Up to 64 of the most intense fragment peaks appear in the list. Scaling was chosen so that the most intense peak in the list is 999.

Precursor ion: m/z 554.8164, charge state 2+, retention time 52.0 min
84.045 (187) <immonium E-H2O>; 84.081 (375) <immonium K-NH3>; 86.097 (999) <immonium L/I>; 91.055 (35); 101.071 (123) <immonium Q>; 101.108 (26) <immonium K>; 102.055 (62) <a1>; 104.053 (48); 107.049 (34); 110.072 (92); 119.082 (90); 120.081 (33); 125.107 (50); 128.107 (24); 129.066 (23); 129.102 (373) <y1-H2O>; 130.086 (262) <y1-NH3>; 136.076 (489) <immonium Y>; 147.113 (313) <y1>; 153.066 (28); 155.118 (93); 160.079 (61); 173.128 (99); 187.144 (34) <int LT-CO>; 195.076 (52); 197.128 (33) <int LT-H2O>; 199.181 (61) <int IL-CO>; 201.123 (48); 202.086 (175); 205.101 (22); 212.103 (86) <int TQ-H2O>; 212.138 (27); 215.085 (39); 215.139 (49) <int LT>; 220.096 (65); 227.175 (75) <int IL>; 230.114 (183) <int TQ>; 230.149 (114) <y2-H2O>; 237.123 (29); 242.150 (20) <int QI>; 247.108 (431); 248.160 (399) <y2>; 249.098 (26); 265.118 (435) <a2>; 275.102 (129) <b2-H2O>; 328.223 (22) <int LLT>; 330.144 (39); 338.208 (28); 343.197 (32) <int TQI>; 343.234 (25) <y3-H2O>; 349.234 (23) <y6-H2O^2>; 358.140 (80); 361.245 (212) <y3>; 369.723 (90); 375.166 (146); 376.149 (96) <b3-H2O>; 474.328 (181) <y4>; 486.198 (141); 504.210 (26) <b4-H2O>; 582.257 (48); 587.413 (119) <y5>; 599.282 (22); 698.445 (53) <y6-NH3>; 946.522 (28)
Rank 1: EYTQILLTK (confidence 80%); alternatively EYTQILITK (confidence 15%)
Neutral mass: 1107.618 Da

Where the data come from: Derived from Priestia megaterium NBRC 15308 = ATCC 14581. Protein cleavage by trypsin. The peptides were measured on Q Exactive.